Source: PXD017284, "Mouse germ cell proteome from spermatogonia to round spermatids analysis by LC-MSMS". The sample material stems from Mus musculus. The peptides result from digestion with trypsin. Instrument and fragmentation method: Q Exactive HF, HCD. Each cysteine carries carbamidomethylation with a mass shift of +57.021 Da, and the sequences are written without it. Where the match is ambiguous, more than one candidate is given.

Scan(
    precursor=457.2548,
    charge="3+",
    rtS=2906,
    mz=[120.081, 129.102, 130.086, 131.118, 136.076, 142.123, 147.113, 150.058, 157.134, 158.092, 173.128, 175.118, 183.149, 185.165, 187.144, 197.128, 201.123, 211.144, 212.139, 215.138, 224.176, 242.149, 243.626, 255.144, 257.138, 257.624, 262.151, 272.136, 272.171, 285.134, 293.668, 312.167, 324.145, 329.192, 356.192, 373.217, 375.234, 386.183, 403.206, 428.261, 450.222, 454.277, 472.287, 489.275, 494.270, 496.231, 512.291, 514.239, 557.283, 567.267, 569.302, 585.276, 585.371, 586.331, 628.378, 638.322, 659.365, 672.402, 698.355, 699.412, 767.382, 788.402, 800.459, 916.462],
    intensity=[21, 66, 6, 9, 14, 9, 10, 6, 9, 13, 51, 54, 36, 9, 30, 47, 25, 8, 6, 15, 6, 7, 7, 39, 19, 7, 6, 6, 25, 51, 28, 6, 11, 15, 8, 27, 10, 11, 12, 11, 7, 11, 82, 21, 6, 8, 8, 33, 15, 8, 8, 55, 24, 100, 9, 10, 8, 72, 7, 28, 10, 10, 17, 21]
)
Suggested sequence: HFTQALSIVTPR (confident)
PTMs: none
Chemical formula: C62H100N18O17
Calculated monoisotopic mass: 1368.7514 Da
Error: -6.4 ppm
Matched intensity: 51%
Bond coverage: 10 of 11
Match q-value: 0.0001
Organism: Mus musculus
Precursor neutral mass: 1368.743 Da
Residues whose order the peaks leave open: H1-F2
Assigned peaks:
ion	m/z
imm. F	120.081
y1-NH3	158.092
int LS-CO	173.128
y1	175.118
int LS	201.123
y2-NH3	255.144
a2	257.138
b4++	257.624
y2	272.171
b2	285.134
y3-NH3	356.192
y3	373.217
b3	386.183
y4-H2O	454.277
y4	472.287
b4-H2O	496.231
b4	514.239
a5	557.283
b5-H2O	567.267
b5	585.276
y5	585.371
y6	672.402
b6	698.355
b7-H2O	767.382
Likely interfering peptide: KLPIQEFHLSR, charge 3, m/z 456.60; its peaks: y2 262.151, y3 375.234, y4 512.291, y6 788.402, y7 916.462